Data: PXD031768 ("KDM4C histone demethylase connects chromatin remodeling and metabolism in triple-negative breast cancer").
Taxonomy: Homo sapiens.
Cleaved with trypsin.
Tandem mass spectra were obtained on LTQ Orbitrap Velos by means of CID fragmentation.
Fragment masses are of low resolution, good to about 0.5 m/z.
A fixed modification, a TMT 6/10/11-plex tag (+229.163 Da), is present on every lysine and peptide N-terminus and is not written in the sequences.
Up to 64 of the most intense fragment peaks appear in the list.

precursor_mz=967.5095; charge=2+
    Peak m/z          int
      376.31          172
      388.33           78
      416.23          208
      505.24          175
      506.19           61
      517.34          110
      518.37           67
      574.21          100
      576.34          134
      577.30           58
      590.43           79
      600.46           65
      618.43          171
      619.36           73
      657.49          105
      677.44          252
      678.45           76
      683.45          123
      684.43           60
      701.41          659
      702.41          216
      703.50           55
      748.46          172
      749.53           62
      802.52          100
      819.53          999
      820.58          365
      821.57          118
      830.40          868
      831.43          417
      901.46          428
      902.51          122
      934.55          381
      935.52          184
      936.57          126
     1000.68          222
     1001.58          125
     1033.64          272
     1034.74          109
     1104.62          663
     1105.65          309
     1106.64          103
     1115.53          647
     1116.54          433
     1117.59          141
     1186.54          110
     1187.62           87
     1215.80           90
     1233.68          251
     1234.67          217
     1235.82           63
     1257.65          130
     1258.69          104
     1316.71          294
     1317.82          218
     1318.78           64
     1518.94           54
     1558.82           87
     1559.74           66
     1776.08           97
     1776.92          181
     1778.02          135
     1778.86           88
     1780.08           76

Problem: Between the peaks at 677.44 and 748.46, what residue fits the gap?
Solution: gap=71.02; residue=alanine (A); residue mass=71.04

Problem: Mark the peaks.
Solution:
- y_1, 376.31
- y_2, 505.24
- y_3, 576.34
- y_4, 677.44
- y_5, 748.46
- y_6, 819.53
- y_7, 934.55
- y_8, 1033.64
- y_9, 1104.62
- y_10, 1233.68
- y_11, 1316.71
- y_13, 1518.94
- b_2, 416.23
- b_3, 517.34
- b_4, 618.43
- b_5, 701.41
- b_6, 830.40
- b_7, 901.46
- b_8, 1000.68
- b_9, 1115.53
- b_10, 1186.54
- b_11, 1257.65
- b_14, 1558.82
- b_4-H2O, 600.46
- b_5-H2O, 683.45
- a_2, 388.33
- a_4, 590.43
- a_6 or y_6-NH3, 802.52
- y_2 iso1, 506.19
- y_3 iso1, 577.30
- b_4 iso1, 619.36
- y_4 iso1, 678.45
- b_5-H2O iso1, 684.43
- b_5 iso1, 702.41
- y_5 iso1, 749.53
- y_6 iso1, 820.58
- b_6 iso1, 831.43
- b_7 iso1, 902.51
- y_7 iso1, 935.52
- b_8 iso1, 1001.58
- y_8 iso1, 1034.74
- y_9 iso1, 1105.65
- b_9 iso1, 1116.54
- b_10 iso1, 1187.62
- y_10 iso1, 1234.67
- b_11 iso1, 1258.69
- y_11 iso1, 1317.82
- b_14 iso1, 1559.74

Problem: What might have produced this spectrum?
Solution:
  GETTT[Dehydrated]EAVDAATAEK (prob. 0.85)
  anything else (prob. 0.15)

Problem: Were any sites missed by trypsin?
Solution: It has none.